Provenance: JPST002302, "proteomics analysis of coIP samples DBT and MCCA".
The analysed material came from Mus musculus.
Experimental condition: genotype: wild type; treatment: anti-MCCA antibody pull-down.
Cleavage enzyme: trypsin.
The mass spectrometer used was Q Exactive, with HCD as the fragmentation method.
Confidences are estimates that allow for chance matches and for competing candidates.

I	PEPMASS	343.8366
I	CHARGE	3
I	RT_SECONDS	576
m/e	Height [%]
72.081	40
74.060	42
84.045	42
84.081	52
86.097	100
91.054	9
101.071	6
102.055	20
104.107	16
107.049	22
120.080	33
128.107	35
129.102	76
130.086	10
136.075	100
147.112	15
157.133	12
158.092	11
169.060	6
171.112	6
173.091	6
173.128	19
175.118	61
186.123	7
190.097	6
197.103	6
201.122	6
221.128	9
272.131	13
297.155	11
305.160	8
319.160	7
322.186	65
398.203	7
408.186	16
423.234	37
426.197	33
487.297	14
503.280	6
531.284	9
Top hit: EGKEYTFR
Match confidence: 90%
PTMs: none
Formula: C46H68N12O15
Monoisotopic mass: 1028.4927 Da
Precursor mass error: -4.6 ppm
Bond coverage: 3 of 7
From protein: Titin (Ttn, A2ASS6)
Position in protein: 21736-21743
Taxon: Mus musculus
Observed mass: 1028.488 Da
Residues the ladder does not order: E1-Y5
What each peak is:
mz,ion
175.118,y1
322.186,y2
423.234,y3
158.092,y1-NH3
305.160,y2-NH3
169.060,b2-H2O
297.155,b3-H2O
426.197,b4-H2O
102.055,a1
74.060,immonium T
84.045,immonium E-H2O
84.081,immonium K-NH3
120.080,immonium F
136.075,immonium Y